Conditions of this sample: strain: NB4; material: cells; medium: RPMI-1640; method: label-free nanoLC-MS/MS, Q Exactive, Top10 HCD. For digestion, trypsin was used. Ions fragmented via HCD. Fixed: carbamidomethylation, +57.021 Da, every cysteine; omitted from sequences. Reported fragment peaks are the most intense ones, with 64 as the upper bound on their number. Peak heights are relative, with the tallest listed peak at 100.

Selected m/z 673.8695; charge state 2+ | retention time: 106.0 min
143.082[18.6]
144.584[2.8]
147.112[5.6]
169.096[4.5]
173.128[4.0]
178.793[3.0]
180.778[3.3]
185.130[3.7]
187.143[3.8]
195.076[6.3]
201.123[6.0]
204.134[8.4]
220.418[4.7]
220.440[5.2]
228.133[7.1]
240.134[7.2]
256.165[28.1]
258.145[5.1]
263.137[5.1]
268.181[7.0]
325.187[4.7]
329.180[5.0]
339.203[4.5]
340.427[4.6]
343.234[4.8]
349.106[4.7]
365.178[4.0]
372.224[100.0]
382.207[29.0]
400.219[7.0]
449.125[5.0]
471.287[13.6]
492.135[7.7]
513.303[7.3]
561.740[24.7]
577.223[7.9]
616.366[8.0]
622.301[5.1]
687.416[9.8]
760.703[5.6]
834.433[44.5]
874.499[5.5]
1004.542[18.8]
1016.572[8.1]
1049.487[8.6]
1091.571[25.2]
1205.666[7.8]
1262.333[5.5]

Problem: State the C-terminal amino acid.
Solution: Lysine [K].

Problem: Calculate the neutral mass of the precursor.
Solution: Result 1345.724 Da; calc: (m/z − 1.00728) × 2.

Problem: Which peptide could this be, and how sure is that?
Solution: [+43.0058]-VLSGISFEVPAGK, probability 99%

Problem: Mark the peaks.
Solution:
| m/z | ion |
|---|---|
| 143.08 | b1 |
| 147.11 | y1 |
| 169.10 | internal PA |
| 173.13 | internal LS-28 |
| 201.12 | internal LS |
| 204.13 | y2 |
| 256.17 | b2 |
| 258.15 | y3-17 |
| 325.19 | b3-18 |
| 372.22 | y4 |
| 382.21 | b4-18 |
| 400.22 | b4 |
| 471.29 | y5 |
| 513.30 | b5 |
| 834.43 | y8 |
| 1004.54 | y10 |
| 1091.57 | y11 |

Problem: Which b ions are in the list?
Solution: b1, b2, b4 and b5.